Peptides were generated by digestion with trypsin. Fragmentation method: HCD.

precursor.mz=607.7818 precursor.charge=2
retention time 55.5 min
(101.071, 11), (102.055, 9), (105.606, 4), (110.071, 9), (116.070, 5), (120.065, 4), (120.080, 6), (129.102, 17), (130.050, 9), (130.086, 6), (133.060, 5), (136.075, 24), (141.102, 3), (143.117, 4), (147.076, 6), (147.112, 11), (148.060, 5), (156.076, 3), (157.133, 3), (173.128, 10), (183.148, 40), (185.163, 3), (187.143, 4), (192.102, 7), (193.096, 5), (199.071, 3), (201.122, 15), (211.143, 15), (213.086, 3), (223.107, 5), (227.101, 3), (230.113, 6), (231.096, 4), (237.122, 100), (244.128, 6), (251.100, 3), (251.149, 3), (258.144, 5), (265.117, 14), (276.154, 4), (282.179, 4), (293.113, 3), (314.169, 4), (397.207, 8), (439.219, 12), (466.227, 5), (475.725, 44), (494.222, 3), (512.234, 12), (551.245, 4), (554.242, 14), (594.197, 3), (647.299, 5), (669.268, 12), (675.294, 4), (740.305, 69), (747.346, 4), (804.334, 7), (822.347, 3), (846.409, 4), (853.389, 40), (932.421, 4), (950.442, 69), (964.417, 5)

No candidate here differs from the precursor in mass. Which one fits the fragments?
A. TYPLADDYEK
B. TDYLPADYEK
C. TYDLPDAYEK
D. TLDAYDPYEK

A.

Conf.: 0.99
Matched peaks:
* 102.055 = imm(E)
* 129.102 = y1-H2O
* 130.086 = y1-NH3
* 136.075 = imm(Y)
* 147.112 = y1
* 183.148 = int. PL-CO
* 211.143 = int. PL
* 237.122 = a2
* 258.144 = y2-H2O
* 265.117 = b2
* 276.154 = y2
* 282.179 = int. PLA
* 293.113 = int. YE
* 397.207 = int. PLAD
* 439.219 = y3
* 475.725 = y8++
* 512.234 = int. PLADD
* 554.242 = y4
* 669.268 = y5
* 675.294 = int. PLADDY
* 740.305 = y6
* 853.389 = y7
* 950.442 = y8